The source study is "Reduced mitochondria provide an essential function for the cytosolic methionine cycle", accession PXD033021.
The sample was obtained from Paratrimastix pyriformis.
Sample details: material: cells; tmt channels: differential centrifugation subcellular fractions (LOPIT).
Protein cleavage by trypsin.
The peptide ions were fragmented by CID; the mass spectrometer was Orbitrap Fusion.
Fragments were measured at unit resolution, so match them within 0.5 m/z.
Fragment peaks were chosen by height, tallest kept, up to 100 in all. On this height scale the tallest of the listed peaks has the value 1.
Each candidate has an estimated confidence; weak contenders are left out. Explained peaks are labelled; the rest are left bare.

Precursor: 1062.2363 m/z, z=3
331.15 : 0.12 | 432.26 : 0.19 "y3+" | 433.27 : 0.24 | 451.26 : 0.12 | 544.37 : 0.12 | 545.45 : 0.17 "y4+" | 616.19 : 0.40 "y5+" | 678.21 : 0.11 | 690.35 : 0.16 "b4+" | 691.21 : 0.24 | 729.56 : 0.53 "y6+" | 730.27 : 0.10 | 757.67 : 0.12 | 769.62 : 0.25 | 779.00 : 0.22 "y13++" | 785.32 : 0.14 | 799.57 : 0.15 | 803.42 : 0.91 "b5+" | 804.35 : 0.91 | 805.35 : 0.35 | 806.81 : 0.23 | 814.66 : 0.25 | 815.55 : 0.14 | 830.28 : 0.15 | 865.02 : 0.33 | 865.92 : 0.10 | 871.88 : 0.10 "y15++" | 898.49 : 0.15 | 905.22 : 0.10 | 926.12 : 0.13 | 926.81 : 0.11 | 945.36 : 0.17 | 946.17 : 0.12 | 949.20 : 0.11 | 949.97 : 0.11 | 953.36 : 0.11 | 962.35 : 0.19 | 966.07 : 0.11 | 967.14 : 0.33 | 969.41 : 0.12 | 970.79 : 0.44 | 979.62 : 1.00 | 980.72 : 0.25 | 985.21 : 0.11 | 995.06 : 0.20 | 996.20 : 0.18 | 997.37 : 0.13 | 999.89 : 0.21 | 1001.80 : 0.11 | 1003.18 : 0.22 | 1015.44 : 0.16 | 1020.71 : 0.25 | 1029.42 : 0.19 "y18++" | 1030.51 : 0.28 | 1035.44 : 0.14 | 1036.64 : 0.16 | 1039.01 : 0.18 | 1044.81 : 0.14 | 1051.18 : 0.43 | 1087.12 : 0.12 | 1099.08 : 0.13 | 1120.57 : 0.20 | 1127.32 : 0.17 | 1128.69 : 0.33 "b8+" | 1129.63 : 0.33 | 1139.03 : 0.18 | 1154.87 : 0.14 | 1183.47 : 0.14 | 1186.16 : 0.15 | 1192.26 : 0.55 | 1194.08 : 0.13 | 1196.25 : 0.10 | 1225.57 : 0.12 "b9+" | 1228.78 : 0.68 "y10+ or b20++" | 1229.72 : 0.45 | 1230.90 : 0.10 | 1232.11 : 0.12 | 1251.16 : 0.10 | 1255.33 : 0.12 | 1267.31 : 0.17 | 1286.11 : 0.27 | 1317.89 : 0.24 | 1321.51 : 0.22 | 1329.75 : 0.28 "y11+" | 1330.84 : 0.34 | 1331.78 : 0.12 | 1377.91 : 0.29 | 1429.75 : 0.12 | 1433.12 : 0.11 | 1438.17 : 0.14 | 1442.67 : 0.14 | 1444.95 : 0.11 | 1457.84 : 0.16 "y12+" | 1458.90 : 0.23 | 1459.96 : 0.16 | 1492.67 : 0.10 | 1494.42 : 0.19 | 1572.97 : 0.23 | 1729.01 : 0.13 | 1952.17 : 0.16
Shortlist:
- (tmt)-EALFIPVEPFAQGVQTPEC(cam)LLALEQR (confidence 99%)
Mods: a TMT 6/10/11-plex tag on the N-terminus and carbamidomethylation on C19
Chemical formula: C142[13C]4H231N34[15N]O42S
Precursor mass error: +0.9 ppm
Share of listed intensity explained: 20%
Observed mass: 3183.687 Da
Order not shown by the fragments: E1-F4, P6-E8, F10-A11, Q12-G13, T16-L20, E24-R26